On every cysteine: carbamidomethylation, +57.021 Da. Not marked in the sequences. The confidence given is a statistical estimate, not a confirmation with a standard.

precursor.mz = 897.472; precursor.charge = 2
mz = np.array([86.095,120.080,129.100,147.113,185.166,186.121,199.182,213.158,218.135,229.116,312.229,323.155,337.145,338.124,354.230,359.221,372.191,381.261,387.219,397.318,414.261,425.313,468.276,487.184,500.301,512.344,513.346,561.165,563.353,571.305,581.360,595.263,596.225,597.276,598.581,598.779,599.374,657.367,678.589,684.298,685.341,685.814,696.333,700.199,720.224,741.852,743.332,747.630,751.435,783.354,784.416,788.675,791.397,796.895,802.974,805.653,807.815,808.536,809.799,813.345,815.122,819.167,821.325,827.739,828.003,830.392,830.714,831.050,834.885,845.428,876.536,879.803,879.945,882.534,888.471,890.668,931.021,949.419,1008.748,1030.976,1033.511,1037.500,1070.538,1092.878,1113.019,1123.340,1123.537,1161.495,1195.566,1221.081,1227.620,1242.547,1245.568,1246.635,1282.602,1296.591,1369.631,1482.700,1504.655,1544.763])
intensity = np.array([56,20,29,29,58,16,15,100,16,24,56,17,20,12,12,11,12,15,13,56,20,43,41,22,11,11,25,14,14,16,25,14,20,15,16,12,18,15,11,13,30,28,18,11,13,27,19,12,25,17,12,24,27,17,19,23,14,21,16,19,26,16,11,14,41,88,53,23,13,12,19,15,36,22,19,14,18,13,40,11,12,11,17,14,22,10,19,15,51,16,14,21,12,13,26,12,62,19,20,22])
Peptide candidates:
* LVVLSSPSVVEECFTK 0.99
Modified residues: only the fixed ones | Elemental formula: C80H132N18O26S | Calculated monoisotopic mass: 1792.9281 Da | Matched intensity: 33% | Bond coverage: 9 of 15 | Observed mass: 1792.929 Da | Order taken from the database: L1-V2, P7-V9, E12-T15
Fragment ions:
imm(L/I)	86.095
imm(F)	120.080
y1	147.113
a2	185.166
b2	213.158
b3	312.229
a4	397.318
b4	425.313
b5	512.344
b6-H2O	581.360
b6	599.374
y5	684.298
y13++	741.852
y14++	791.397
y6	813.345
b9	882.534
p-H2O++	888.471
y10	1195.566
y11	1282.602
y12	1369.631
y13	1482.700

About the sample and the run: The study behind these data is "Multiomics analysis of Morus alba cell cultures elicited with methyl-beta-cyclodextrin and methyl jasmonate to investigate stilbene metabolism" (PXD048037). Organism of origin: Morus alba. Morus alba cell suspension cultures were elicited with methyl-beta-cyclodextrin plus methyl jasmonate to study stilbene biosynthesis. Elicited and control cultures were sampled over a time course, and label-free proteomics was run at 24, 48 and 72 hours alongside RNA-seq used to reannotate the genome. Sample details: material: suspension culture cells; extract: total protein, phenol extraction, tryptic digest; time: 48 h. Peptides were produced with trypsin as the protease. Acquisition: CID on 6550 iFunnel Q-TOF LC/MS.